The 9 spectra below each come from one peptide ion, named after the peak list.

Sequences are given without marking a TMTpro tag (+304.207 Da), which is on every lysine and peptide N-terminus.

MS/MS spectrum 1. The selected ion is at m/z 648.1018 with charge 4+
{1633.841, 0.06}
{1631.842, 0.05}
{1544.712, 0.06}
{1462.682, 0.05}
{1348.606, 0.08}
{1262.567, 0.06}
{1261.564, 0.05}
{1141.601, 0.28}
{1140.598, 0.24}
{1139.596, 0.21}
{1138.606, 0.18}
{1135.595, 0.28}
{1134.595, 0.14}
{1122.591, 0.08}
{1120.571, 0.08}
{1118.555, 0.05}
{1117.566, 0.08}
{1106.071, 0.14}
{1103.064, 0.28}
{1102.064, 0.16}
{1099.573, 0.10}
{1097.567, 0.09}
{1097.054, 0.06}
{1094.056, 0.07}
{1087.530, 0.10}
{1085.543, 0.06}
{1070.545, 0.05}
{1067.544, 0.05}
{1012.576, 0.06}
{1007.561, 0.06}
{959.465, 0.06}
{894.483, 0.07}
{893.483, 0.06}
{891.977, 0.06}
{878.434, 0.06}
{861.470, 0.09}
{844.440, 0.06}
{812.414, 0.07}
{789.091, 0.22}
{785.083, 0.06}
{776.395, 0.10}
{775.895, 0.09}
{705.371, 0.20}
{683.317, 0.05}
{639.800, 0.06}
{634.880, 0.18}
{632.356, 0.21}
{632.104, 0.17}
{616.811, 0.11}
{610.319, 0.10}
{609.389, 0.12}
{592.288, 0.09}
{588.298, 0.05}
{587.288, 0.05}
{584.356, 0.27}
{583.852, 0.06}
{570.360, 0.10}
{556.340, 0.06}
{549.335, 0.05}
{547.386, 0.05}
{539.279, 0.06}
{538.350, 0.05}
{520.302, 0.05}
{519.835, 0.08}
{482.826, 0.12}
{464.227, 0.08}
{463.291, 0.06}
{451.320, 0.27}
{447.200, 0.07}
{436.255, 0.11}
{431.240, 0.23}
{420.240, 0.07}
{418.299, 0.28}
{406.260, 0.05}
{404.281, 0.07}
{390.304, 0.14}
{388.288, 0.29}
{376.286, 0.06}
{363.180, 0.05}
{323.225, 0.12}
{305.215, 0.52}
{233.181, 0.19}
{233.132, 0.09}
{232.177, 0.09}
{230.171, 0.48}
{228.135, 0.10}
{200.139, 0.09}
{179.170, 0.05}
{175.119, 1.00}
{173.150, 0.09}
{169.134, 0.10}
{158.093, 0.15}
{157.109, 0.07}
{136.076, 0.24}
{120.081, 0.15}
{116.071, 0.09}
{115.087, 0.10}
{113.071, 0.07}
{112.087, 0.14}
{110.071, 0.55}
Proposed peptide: INKM[+15.9949]LSCAGADRLQTGMR
Probability: 0.99
Lower-ranked matches: none in contention
Formula: C95[13C]14H191N29[15N]4O32S3
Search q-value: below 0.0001
Stretches of unproven order: N2-K3, A8-D11, G16-M17
Fragment annotation: 112.087 immonium R-NH3; 157.109 y1-H2O; 158.093 y1-NH3; 175.119 y1; 305.215 cleaved tag; 363.180 y3; 390.304 a1; 418.299 b1; 431.240 y7^2+; 447.200 y4-NH3; 464.227 y4; 482.826 b3^2+; 556.340 b4^2+; 588.298 y11^2+; 592.288 y5; 632.104 precursor-CH4SO^4+; 632.356 precursor-CH4SO^4+ 13C; 639.800 y12^2+; 683.317 y13^2+; 705.371 y6; 844.440 y7-NH3; 861.470 y7; 959.465 y8-NH3; 1087.530 y10-NH3; 1261.564 y12-NH3; 1262.567 y12-NH3 13C; 1348.606 y13-NH3

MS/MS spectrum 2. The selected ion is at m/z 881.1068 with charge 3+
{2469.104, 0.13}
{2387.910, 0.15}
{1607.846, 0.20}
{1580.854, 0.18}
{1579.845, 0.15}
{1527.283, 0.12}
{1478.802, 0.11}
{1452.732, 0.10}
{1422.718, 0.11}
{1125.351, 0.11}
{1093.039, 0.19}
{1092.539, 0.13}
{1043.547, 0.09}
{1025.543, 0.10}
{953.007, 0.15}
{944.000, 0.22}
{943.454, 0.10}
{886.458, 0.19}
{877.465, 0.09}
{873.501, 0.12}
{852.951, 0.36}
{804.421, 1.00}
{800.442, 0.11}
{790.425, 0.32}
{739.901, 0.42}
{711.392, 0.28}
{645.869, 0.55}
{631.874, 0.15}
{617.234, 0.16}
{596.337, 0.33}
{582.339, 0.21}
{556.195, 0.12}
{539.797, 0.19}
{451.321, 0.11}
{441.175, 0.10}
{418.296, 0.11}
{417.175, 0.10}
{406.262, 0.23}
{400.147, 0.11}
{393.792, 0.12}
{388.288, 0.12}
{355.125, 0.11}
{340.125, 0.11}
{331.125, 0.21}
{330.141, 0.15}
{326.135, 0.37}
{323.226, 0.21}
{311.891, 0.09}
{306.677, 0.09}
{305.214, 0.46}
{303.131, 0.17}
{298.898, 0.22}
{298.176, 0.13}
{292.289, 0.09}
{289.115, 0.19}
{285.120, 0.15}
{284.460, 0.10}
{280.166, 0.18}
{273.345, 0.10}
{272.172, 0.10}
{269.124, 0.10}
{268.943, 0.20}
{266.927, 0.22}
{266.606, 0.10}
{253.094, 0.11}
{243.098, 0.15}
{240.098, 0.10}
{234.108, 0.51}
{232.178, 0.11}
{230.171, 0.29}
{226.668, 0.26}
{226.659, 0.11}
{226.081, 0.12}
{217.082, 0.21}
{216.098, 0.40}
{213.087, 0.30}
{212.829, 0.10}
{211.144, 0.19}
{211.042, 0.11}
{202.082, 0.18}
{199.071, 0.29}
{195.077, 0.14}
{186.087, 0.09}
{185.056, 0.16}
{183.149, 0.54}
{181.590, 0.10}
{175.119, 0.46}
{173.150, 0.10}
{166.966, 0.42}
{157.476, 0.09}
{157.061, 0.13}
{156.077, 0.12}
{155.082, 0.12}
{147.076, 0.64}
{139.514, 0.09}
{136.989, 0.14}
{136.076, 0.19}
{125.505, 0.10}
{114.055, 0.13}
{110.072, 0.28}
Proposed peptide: TLNDRSSIVMGEPISQSSSNSQ
Probability: 0.99
Lower-ranked matches: none in contention
Formula: C101[13C]7H182N30[15N]2O42S
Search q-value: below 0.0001
Source protein: Polyribonucleotide nucleotidyltransferase 1, mitochondrial (PNPT1, Q8TCS8)
Stretches of unproven order: L2-S7, I14-S15, Q16-N20
Fragment annotation: 147.076 y1; 216.098 y2-H2O; 217.082 y2-NH3; 234.108 y2; 280.166 int PIS-H2O; 285.120 int SQS-H2O; 289.115 int SSN; 298.176 int PIS; 303.131 int SQS; 305.214 cleaved tag; 330.141 y3-H2O; 331.125 y3-NH3; 406.262 b1; 417.175 y4-H2O; 539.797 b7^2+; 596.337 b8^2+; 645.869 b9^2+; 711.392 b10^2+; 739.901 b11^2+; 804.421 b12^2+; 852.951 b13^2+; 944.000 b15-H2O^2+; 953.007 b15^2+; 1478.802 b11; 1579.845 a12; 1580.854 a12 13C; 1607.846 b12

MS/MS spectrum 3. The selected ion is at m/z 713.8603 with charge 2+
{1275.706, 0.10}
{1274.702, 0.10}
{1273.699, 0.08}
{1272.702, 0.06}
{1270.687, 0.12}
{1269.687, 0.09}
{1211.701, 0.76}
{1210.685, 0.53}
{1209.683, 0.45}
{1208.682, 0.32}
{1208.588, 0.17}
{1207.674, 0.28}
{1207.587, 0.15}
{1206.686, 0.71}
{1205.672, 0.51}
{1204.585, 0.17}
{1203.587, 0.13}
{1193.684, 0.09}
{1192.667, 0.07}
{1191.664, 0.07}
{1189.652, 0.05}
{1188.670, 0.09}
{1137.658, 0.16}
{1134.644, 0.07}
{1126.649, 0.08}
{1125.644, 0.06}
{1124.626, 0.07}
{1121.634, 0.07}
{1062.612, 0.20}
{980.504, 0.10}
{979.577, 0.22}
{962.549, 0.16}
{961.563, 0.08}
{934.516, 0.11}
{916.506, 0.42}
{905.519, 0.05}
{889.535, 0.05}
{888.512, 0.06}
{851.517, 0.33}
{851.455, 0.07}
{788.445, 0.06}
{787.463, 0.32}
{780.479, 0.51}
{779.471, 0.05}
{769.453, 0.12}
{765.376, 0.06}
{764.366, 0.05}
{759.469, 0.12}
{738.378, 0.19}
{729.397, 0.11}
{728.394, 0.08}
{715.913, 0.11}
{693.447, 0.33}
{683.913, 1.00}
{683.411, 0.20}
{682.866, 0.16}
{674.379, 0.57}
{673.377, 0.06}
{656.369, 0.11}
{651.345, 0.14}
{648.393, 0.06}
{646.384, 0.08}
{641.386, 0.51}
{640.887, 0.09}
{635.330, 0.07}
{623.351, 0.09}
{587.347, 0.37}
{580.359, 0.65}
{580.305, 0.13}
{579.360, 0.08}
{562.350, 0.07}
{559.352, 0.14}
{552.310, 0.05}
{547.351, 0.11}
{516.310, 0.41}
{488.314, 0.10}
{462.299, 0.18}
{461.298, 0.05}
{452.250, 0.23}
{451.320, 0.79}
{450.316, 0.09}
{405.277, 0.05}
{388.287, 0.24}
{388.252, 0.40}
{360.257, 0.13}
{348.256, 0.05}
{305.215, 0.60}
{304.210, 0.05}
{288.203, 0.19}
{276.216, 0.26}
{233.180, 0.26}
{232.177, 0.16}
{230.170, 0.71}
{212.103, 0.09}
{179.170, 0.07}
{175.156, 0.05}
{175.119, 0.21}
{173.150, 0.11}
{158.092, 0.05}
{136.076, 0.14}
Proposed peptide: NTDEM[+15.9949]VELR
Probability: 0.90
Lower-ranked matches: none in contention
Formula: C52[13C]7H100N14[15N]2O22S
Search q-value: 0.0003
Source protein: Heterogeneous nuclear ribonucleoprotein K (HNRNPK, P61978)
Stretches of unproven order: N1-D3, V6-E7
Fragment annotation: 158.092 y1-NH3; 175.119 y1; 288.203 y2; 305.215 cleaved tag; 516.310 y4; 635.330 b3; 728.394 y6-CH4SO; 764.366 b4

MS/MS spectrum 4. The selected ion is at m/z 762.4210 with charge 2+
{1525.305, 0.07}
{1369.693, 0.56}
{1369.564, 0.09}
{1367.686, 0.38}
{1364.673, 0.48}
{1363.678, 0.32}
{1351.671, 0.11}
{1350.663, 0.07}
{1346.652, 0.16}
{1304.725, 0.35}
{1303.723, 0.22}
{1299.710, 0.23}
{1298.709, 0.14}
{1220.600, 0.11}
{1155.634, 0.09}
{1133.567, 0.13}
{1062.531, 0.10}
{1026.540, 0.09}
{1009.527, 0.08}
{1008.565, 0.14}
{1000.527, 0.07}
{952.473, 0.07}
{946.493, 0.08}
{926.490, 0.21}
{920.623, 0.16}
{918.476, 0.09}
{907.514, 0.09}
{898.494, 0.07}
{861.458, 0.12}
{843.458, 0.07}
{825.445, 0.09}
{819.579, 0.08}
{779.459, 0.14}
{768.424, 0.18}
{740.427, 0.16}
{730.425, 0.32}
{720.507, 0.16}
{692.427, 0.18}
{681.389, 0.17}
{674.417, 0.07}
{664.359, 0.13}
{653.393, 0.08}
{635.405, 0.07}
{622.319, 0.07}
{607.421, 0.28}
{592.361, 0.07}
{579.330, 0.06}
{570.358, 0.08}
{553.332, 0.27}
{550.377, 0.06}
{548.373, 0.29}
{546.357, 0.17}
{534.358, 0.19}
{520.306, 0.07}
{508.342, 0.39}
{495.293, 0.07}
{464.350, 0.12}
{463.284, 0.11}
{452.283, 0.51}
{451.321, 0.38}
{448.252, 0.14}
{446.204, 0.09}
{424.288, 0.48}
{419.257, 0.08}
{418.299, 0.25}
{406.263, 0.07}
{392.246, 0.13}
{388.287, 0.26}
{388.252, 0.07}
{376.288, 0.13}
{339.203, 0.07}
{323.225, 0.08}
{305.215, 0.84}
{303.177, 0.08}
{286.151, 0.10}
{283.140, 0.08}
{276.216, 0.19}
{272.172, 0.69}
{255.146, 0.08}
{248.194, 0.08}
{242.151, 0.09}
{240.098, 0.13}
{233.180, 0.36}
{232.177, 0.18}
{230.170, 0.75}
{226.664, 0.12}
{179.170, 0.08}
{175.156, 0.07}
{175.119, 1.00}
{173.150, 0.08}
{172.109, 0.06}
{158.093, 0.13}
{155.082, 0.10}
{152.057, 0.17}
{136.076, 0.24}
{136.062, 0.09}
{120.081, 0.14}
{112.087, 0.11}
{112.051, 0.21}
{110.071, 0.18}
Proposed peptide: FTQSGTM[+15.9949]K
Probability: 0.90
Lower-ranked matches: none in contention
Formula: C54[13C]14H112N12[15N]4O20S
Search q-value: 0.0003
Stretches of unproven order: none
Fragment annotation: 120.081 immonium F; 305.215 cleaved tag; 424.288 a1; 451.321 y1; 452.283 b1; 534.358 y2-CH4SO; 553.332 b2; 635.405 y3-CH4SO; 653.393 a3; 664.359 b3-NH3; 681.389 b3; 692.427 y4-CH4SO; 730.425 precursor-CH4SO^2+; 740.427 a4; 768.424 b4; 779.459 y5-CH4SO; 825.445 b5; 843.458 y5; 898.494 a6; 907.514 y6-CH4SO; 926.490 b6; 1008.565 y7-CH4SO; 1009.527 b7-CH4SO

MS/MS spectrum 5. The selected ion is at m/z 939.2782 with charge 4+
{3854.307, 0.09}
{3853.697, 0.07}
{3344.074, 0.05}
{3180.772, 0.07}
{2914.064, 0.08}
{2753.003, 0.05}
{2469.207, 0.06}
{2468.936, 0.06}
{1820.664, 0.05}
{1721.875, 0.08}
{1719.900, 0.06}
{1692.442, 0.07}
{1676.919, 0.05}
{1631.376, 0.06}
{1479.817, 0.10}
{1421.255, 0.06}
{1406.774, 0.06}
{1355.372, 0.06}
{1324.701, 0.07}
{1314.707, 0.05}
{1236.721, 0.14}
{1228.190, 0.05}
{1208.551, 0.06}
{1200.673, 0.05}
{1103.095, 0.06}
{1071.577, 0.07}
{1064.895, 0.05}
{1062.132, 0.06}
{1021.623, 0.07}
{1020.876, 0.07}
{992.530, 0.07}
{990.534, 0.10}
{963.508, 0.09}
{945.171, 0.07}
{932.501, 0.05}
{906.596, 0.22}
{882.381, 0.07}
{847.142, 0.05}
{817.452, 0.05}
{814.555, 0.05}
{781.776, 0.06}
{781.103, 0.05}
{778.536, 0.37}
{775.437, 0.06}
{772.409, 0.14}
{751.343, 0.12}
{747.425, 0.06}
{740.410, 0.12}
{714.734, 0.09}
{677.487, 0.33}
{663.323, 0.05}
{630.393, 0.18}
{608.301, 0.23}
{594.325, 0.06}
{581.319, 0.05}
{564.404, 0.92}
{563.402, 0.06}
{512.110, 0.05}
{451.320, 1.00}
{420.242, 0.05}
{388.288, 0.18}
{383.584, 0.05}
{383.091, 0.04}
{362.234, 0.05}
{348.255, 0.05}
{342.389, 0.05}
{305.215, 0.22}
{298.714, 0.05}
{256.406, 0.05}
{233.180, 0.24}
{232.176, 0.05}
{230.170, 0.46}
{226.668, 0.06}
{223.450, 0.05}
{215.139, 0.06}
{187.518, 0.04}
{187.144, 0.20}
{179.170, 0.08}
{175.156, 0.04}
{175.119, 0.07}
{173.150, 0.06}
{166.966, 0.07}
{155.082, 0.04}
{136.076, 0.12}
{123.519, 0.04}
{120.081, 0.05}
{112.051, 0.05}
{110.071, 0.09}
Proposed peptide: GMDKM[+15.9949]IQDGKGDVTITNDGATILK
Probability: 0.98
Lower-ranked matches: none in contention
Formula: C137[13C]28H281N33[15N]8O51S2
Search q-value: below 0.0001
Source protein: T-complex protein 1 subunit delta (CCT4, P50991)
Stretches of unproven order: M2-D3, K4-M5, I6-D8, G9-D12, V13-I15, T16-N17, G19-A20
Fragment annotation: 305.215 cleaved tag; 362.234 b1; 451.320 y1; 564.404 y2; 594.325 b5^2+; 608.301 b3; 677.487 y3; 772.409 b8^2+; 778.536 y4; 906.596 y6; 1021.623 y7; 1103.095 b12^2+; 1236.721 y9; 1479.817 b8-CH4SO

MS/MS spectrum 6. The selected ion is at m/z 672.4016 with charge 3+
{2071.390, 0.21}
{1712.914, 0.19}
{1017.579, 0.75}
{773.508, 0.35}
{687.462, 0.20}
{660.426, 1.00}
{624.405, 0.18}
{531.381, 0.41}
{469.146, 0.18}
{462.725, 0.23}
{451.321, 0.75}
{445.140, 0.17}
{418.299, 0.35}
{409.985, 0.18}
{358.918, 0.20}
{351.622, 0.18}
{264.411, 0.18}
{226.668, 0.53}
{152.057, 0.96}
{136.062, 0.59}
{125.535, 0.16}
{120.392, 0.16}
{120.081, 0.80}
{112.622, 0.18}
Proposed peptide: ILEIEDLFSSLK
Probability: 0.99
Lower-ranked matches: none in contention
Formula: C81[13C]14H157N15[15N]4O27
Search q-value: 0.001
Source protein: Protein PALS1 (PALS1, Q8N3R9)
Stretches of unproven order: E5-D6, L7-L11
Fragment annotation: 120.081 immonium F; 418.299 b1; 451.321 y1; 531.381 b2; 660.426 b3; 773.508 b4; 1017.579 b6

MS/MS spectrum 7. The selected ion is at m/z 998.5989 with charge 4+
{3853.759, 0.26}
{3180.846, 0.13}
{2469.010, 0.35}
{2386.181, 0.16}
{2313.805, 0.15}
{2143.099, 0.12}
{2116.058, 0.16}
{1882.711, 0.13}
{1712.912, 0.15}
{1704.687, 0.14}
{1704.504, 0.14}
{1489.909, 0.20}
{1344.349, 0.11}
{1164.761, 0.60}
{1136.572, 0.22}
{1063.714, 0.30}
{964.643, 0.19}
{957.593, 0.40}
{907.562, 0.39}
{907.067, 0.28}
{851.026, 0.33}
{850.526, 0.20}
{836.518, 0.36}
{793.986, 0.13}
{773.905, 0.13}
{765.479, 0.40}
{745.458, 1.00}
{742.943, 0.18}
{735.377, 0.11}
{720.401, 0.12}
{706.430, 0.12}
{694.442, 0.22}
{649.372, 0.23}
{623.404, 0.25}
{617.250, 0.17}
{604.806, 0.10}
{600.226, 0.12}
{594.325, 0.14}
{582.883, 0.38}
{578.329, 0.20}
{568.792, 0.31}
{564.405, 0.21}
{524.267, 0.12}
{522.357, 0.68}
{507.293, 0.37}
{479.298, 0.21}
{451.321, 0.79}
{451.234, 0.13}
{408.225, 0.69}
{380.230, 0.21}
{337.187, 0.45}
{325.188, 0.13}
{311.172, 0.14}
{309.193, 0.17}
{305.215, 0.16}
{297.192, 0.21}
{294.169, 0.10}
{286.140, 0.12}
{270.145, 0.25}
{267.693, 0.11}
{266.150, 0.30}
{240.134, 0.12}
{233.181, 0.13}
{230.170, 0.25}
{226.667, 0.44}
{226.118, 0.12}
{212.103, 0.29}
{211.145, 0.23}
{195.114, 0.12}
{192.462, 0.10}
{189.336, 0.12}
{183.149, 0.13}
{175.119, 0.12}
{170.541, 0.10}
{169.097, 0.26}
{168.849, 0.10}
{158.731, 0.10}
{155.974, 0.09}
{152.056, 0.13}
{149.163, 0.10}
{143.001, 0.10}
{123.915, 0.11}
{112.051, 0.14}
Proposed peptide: VGKAVTPPMPLLTPATPGGLPPAAAVAAAAATAK
Probability: 0.90
Lower-ranked matches: none in contention
Formula: C164[13C]21H311N39[15N]6O48S
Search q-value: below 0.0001
Source protein: Poly(U)-binding-splicing factor PUF60 (PUF60, Q9UHX1)
Stretches of unproven order: V1-A4, P7-M9, P14-L20, P21-A27
Fragment annotation: 212.103 int PGG; 240.134 int PAA; 266.150 int PPA; 270.145 int TPA; 305.215 cleaved tag; 311.172 int PAAA; 325.188 int PGGL; 337.187 int PPAA; 408.225 int PPAAA; 451.321 y1; 507.293 int PPAAAV; 522.357 y2; 582.883 b6^2+; 623.404 y3; 649.372 int PPMPLL; 694.442 y4; 742.943 y14^2+; 745.458 b9^2+; 765.479 y5; 793.986 b10^2+; 836.518 y6; 850.526 b11^2+; 851.026 b11^2+ 13C; 907.067 b12^2+; 907.562 y7; 957.593 b13^2+; 964.643 b4; 1063.714 b5; 1164.761 b6; 1489.909 b9

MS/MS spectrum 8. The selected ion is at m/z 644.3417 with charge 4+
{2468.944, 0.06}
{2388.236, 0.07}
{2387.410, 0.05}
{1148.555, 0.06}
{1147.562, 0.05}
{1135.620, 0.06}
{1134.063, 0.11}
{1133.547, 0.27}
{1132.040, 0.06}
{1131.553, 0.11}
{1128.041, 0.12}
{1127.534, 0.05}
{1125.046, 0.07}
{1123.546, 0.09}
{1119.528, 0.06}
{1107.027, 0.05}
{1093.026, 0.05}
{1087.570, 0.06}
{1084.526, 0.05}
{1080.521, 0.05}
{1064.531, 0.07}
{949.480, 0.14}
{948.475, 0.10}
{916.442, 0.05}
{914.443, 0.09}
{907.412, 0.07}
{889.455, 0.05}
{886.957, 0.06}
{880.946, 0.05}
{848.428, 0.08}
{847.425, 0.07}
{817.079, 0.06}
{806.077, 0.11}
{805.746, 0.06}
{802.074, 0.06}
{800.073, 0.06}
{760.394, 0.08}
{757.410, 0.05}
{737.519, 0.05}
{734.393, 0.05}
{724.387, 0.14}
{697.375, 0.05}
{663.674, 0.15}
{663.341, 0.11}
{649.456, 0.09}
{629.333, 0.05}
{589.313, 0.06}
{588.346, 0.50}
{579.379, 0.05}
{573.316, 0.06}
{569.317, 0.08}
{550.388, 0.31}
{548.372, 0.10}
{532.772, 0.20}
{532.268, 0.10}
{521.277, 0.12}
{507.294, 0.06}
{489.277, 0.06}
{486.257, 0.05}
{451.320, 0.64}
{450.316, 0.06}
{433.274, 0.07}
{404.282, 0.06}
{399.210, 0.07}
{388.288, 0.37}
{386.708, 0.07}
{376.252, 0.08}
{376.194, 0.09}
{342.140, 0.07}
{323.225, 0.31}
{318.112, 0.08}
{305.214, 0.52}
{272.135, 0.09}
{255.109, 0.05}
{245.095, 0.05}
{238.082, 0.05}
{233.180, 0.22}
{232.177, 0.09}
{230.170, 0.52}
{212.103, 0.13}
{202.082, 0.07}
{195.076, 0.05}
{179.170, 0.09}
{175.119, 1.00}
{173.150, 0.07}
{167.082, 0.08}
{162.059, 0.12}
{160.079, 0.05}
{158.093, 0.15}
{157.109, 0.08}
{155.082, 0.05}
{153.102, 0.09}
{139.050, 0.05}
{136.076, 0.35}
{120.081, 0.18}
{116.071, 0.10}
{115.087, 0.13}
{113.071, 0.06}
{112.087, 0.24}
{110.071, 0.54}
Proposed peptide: TREGAEDKMTSGDVLSNR
Probability: 0.90
Lower-ranked matches: none in contention
Formula: C93[13C]14H182N28[15N]4O38S
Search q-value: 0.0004
Source protein: Golgi-resident adenosine 3',5'-bisphosphate 3'-phosphatase (BPNT2, Q9NX62)
Stretches of unproven order: T1-D7, K8-M9, G12-D13, S16-N17
Fragment annotation: 112.087 immonium R-NH3; 157.109 y1-H2O; 158.093 y1-NH3; 175.119 y1; 272.135 y2-NH3; 305.214 cleaved tag; 376.194 y3; 489.277 y4; 532.268 b7^2+; 588.346 y5; 760.394 y7; 847.425 y8; 848.428 y8 13C; 948.475 y9

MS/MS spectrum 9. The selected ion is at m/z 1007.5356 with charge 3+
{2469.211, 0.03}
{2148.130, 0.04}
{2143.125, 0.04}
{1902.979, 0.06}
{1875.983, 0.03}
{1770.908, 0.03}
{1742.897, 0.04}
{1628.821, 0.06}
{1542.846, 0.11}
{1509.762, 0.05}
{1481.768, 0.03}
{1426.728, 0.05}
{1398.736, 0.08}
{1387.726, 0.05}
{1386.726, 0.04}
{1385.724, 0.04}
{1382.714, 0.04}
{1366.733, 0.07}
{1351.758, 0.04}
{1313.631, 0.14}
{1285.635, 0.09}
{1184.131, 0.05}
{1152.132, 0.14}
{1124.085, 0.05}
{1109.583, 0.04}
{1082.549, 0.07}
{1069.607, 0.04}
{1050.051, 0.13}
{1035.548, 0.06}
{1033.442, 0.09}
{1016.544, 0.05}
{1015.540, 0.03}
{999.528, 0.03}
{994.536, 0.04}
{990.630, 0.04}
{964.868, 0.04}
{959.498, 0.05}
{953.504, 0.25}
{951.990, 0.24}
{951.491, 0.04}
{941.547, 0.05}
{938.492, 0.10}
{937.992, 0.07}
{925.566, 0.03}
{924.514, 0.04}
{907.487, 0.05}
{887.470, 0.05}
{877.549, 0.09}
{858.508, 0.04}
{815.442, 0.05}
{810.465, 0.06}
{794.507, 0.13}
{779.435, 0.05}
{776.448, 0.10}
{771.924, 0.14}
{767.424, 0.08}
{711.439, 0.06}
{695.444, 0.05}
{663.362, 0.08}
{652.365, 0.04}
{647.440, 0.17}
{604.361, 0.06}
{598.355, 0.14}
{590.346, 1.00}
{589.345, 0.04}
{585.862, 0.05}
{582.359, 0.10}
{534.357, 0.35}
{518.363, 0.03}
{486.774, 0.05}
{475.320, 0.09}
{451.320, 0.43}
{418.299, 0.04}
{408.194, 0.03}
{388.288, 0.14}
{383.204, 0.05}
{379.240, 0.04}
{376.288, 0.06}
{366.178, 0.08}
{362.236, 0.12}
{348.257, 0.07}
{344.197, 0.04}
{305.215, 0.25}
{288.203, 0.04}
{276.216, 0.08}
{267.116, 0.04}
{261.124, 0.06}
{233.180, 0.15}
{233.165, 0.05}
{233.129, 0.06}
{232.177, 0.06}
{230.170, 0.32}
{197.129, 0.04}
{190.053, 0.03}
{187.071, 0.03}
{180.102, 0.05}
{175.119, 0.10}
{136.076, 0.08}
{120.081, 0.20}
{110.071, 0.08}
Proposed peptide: GLDPERIIGATDSSGELM[+15.9949]FLM[+15.9949]K
Probability: 0.99
Lower-ranked matches: none in contention
Formula: C119[13C]14H220N28[15N]4O42S2
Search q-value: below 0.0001
Source protein: Chromobox protein homolog 3 (CBX3, Q13185)
Stretches of unproven order: P4-R6, I7-D12, S14-G15, L17-M18
Fragment annotation: 120.081 immonium F; 305.215 cleaved tag; 362.236 b1; 383.204 int PER; 408.194 int LM[+15.9949]F; 451.320 y1; 475.320 b2; 486.774 b6^2+; 534.357 y2-CH4SO; 590.346 b3; 598.355 y2; 647.440 y3-CH4SO; 711.439 y3; 771.924 b12^2+; 794.507 y4-CH4SO; 815.442 b13^2+; 858.508 y4; 887.470 b15^2+; 941.547 y5-CH4SO; 951.990 b16^2+; 999.528 b17-H2O^2+; 1285.635 b21^2+; 1542.846 b12; 1902.979 b16

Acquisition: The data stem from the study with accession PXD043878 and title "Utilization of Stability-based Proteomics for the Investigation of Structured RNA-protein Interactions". The sample was taken from Homo sapiens. Experimental condition: strain: LNCaP; material: nuclear lysate. Enzymatic digestion was performed using trypsin. Spectra were acquired by HCD fragmentation; the instrument was Orbitrap Exploris 480.